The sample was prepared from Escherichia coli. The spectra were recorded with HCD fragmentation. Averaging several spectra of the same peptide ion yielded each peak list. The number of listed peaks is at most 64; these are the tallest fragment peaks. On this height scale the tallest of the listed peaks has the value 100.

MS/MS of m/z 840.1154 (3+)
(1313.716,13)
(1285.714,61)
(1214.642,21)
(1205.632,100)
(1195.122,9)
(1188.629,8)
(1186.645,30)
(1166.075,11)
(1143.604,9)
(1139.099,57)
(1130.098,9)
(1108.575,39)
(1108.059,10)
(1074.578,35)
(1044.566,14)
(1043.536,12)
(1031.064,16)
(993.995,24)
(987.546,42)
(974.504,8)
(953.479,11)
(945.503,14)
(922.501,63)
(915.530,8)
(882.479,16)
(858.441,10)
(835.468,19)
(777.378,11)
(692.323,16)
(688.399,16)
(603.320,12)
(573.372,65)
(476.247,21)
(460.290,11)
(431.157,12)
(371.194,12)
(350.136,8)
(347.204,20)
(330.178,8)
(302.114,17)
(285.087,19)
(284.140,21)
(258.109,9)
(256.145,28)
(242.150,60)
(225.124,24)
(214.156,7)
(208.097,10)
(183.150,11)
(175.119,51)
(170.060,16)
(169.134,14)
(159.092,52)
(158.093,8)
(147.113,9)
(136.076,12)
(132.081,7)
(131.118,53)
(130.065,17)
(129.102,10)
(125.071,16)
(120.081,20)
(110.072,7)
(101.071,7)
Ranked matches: {"LQESSPLPVLGAVPWSFDLIATR with a sodium ion in place of a proton (+21.982 Da); the site is not settled": "very strong, 99%"}
Species: Escherichia coli
Ions assigned:
175.119,y1
347.204,y3
460.290,y4
573.372,y5
688.399,y6
835.468,y7
922.501,y8
1108.575,y9
1205.632,y10
603.320,y10 2+
1139.099,y21 2+
242.150,b2
777.378,b7
1143.604,b11
1214.642,b12
1313.716,b13
158.093,y1-NH3
330.178,y3-NH3
1130.098,y21-H2O 2+
225.124,b2-NH3
214.156,a2
1186.645,a12
1285.714,a13
256.145,PW-CO internal
284.140,PW internal
350.136,SFD internal
101.071,Imm-Q
120.081,Imm-F
159.092,Imm-W